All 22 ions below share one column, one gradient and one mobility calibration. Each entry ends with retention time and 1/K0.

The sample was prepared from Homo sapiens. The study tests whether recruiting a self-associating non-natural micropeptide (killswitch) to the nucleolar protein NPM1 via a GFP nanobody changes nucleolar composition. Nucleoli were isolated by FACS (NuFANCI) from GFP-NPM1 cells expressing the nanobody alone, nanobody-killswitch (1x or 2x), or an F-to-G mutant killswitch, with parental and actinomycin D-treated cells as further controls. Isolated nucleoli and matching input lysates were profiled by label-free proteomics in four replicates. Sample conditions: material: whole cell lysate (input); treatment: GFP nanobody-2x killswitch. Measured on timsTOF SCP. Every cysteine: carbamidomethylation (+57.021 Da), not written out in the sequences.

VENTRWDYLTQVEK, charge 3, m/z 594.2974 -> 1/K0 0.801, RT 34.0 min
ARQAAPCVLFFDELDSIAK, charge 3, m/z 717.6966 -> 1/K0 0.879, RT 57.4 min
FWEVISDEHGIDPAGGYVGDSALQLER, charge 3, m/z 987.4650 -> 1/K0 1.069, RT 49.5 min
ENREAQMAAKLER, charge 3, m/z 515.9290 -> 1/K0 0.828, RT 17.8 min
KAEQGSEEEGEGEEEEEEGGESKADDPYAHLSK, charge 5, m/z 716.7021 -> 1/K0 0.924, RT 18.8 min
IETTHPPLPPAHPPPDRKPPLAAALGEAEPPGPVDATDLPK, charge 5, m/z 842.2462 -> 1/K0 1.026, RT 40.1 min
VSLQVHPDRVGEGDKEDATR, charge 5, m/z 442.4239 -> 1/K0 0.805, RT 19.4 min
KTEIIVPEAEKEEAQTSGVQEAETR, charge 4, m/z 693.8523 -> 1/K0 0.972, RT 26.8 min
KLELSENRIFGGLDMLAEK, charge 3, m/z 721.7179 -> 1/K0 0.897, RT 47.6 min
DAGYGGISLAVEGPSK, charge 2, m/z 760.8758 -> 1/K0 0.994, RT 36.9 min
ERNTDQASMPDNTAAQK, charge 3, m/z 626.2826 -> 1/K0 0.836, RT 12.7 min
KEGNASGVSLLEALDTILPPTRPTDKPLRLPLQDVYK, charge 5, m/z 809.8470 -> 1/K0 1.019, RT 59.5 min
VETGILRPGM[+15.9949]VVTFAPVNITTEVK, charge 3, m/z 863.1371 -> 1/K0 1.002, RT 49.3 min
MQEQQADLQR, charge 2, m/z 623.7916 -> 1/K0 0.912, RT 13.9 min
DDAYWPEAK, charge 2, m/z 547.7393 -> 1/K0 0.863, RT 26.9 min
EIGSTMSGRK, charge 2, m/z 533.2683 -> 1/K0 0.869, RT 11.6 min
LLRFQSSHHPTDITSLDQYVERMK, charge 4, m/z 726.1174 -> 1/K0 0.978, RT 39.3 min
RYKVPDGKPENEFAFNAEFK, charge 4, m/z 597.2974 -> 1/K0 0.897, RT 32.8 min
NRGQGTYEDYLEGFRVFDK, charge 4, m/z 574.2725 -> 1/K0 0.833, RT 43.9 min
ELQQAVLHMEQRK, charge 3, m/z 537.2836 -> 1/K0 0.808, RT 24.0 min
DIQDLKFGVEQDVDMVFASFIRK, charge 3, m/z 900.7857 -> 1/K0 1.101, RT 63.0 min
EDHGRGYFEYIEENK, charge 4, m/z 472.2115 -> 1/K0 0.752, RT 29.2 min